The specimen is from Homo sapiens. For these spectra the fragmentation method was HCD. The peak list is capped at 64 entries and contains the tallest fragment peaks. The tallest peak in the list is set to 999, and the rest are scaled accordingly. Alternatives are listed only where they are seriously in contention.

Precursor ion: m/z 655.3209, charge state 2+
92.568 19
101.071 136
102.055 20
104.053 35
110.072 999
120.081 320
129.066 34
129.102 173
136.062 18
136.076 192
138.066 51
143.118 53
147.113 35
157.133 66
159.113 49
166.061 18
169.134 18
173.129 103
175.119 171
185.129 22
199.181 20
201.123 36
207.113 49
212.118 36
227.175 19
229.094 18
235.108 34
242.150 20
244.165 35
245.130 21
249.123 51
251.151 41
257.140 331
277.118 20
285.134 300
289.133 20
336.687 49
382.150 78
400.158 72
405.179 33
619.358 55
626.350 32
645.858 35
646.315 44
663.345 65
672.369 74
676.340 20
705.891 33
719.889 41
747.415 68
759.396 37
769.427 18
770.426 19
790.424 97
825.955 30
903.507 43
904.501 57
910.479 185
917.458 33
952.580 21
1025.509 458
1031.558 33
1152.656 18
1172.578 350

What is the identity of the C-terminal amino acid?
Residue: arginine (R).

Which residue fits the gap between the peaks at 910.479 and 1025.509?
The peaks are 115.030 apart, matching aspartate (D) with residue mass 115.027.

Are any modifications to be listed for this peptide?
No, there is none to report.

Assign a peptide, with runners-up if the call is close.
1) HFDYQSLLMR, almost certain

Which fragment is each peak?
immonium Q 101.071
immonium M 104.053
immonium H 110.072
immonium F 120.081
immonium Y 136.076
internal SL-CO 173.129
y1 175.119
internal LL-CO 199.181
internal SL 201.123
internal LL 227.175
internal LM 245.130
a2 257.140
b2 285.134
y2-NH3 289.133
b3-H2O 382.150
b3 400.158
y5 619.358
precursor-H2O²⁺ 646.315
y6 747.415
y7 910.479
y8 1025.509
y9 1172.578

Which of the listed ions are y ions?
y1, y5, y6, y7, y8 and y9.

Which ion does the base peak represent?
For m/z 110.072, the assignment is immonium H: the immonium ion of histidine.

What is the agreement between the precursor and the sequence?
The error is -0.9 ppm relative to the theoretical m/z of 655.3215.